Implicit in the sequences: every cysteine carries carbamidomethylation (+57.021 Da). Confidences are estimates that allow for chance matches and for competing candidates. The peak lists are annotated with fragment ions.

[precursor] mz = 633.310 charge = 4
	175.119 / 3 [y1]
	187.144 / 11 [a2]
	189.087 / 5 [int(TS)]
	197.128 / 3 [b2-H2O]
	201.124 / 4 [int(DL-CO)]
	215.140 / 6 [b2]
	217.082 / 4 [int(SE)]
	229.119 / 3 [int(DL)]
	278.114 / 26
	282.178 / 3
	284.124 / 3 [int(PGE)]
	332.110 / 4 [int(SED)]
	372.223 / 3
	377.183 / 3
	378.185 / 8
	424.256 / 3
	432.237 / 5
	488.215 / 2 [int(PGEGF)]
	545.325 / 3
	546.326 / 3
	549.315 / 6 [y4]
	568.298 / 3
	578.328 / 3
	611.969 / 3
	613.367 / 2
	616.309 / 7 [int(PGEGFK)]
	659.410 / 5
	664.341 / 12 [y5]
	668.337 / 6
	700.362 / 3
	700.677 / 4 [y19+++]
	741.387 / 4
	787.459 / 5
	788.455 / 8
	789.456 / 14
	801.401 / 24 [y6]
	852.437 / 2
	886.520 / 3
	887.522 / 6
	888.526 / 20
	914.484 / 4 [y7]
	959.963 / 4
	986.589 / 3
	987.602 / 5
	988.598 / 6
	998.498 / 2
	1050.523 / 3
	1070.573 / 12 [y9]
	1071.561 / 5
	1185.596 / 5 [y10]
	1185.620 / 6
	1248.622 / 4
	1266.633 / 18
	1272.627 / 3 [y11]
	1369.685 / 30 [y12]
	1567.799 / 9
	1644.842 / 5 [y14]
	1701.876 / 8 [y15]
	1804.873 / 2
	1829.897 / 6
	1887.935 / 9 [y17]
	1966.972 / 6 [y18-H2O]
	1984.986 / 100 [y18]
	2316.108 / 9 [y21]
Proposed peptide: ITSEDPGEGFKPSN[Deamidated]GVLHDLNFR
Match confidence: very likely, 95%
Protein: Biotin carboxylase (SMACR_09567, A0A8S8ZG96); Residues: 451-473; Neutral mass: 2529.211 Da

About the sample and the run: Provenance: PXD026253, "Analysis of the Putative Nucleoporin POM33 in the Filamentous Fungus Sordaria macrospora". The biological material was derived from Sordaria macrospora. Recorded for this sample: material: mycelium; medium: biomalt maize medium (BMM), liquid; time: 3 days growth; extract: anti-TagRFP-T pulldown, in-gel tryptic digest. Proteins were subjected to digestion with trypsin. Source instrument: Q Exactive HF. Where isotope peaks gave a fragment's charge, it was converted to its singly charged m/z.